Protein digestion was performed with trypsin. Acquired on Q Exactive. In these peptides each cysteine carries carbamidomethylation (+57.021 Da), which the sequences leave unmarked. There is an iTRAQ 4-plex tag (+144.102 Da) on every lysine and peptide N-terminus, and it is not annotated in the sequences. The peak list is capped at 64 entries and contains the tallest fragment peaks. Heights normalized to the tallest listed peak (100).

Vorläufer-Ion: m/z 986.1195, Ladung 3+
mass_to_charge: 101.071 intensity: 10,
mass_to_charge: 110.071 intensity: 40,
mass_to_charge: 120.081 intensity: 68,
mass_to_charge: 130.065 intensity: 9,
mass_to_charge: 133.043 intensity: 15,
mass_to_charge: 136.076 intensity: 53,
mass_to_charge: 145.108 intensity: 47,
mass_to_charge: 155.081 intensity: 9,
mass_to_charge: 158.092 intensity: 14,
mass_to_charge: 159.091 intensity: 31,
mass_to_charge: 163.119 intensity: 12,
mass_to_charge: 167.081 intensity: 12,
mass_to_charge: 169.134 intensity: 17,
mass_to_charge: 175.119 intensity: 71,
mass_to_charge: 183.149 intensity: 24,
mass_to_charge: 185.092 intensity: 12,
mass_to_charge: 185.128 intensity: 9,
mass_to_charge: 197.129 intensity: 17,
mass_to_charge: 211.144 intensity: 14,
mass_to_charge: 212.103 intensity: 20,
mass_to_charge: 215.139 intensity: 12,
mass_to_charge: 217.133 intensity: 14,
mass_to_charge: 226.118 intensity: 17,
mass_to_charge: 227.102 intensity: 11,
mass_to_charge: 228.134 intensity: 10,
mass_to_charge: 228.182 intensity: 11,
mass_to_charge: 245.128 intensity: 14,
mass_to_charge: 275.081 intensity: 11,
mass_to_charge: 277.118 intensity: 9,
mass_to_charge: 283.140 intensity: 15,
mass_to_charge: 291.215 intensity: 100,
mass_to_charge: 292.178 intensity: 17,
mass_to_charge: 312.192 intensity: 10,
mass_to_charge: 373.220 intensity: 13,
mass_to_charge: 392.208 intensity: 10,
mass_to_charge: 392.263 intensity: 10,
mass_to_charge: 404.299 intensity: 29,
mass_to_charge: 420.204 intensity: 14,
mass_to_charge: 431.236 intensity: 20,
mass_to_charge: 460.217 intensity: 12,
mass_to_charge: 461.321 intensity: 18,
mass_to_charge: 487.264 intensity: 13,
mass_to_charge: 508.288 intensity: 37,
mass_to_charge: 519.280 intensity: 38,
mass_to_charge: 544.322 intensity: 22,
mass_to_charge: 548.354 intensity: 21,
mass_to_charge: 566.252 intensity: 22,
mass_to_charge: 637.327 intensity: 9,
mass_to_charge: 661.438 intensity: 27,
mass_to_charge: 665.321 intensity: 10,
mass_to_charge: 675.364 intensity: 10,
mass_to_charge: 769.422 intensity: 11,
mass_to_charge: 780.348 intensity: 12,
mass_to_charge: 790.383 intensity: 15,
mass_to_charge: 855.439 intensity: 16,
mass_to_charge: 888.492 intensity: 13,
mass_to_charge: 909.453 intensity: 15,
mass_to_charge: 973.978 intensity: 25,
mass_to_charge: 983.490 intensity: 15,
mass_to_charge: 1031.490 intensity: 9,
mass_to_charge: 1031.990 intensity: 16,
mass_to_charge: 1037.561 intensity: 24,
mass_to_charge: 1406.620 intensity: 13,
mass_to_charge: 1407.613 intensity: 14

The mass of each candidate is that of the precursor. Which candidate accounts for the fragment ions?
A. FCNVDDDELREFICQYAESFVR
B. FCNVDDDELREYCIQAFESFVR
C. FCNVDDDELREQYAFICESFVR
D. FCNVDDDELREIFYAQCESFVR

(B)
Matched ions (b and y): 10 for A, 12 for B, 10 for C and 10 for D.

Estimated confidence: 99%
Ion assignments:
y1 175.119
immonium F 120.081
immonium Y 136.076
whole tag 145.108
y4 508.288
y15++ 973.978
b3 566.252
b1 292.178
y7 855.439
y16++ 13C 1031.990
immonium C(cam) 133.043
y14++ 909.453
y8 983.490
y1-NH3 158.092
b5 780.348
immonium Q 101.071
b4 665.321
y5 637.327
y16++ 1031.490